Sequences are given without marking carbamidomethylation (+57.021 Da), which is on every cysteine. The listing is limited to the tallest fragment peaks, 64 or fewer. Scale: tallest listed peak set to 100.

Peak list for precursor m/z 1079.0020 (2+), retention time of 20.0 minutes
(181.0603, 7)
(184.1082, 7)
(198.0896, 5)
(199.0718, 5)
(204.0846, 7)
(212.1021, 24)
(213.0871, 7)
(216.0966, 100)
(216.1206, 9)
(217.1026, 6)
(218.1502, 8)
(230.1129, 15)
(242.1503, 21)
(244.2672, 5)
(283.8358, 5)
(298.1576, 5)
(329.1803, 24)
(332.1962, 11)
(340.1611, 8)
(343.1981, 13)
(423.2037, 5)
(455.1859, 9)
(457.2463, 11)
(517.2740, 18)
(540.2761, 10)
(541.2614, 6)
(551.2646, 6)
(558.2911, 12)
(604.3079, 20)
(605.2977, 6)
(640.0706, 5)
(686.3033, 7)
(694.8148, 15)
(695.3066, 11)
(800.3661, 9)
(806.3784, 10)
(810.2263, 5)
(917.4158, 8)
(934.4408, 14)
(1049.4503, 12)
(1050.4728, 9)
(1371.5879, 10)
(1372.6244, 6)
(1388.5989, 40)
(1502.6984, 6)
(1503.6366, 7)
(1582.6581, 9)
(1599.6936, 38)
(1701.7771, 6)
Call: SQIQTPNPNQDQW(ox)SGQNAK
Reliability: 90%
Modified residues: oxidation on W13; Molecular formula: C89H137N29O34; Monoisotopic mass: 2155.9883 Da; Explained intensity: 81%; Backbone bonds with an ion: 12 of 18; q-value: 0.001; Source protein: Semenogelin-2 (SEMG2, Q02383); Residues: 506-524; Stretches of unproven order: S1-Q2, P6-N7, P8-Q10, G15-Q16, A18-K19
Annotated peaks: 184.1082: internal-PN-CO, 198.0896: b2-H2O, 199.0718: b2-NH3, 212.1021: internal-PN, 216.0966: b2, 217.1026: b2 isotope, 218.1502: y2, 230.1129: internal-QT, 242.1503: internal-QI, 329.1803: b3, 332.1962: y3, 340.1611: internal-PNQ, 343.1981: internal-IQT, 455.1859: internal-PNQD, 457.2463: b4, 517.2740: y5, 540.2761: b5-H2O, 541.2614: b5-NH3, 558.2911: b5, 604.3079: y6, 686.3033: y12-NH3^2+, 694.8148: y12^2+, 800.3661: y14^2+, 806.3784: y7, 917.4158: y8-NH3, 934.4408: y8, 1049.4503: y9, 1371.5879: y12-NH3, 1388.5989: y12, 1582.6581: y14-NH3, 1599.6936: y14

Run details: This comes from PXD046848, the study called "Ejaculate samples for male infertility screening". The sample was obtained from Homo sapiens. Ejaculate split; centrifugation separated seminal plasma and PBS-washed spermatozoa. SDS lysis, 1D-gel concentration, in-gel trypsin digestion. Nano-LC (Ultimate 3000) on a Q Exactive HF Orbitrap, label-free shotgun. Experimental condition: material: seminal plasma; clinical group: healthy normozoospermic fertile. The proteins had been digested by trypsin. The measurements were made on Q Exactive HF.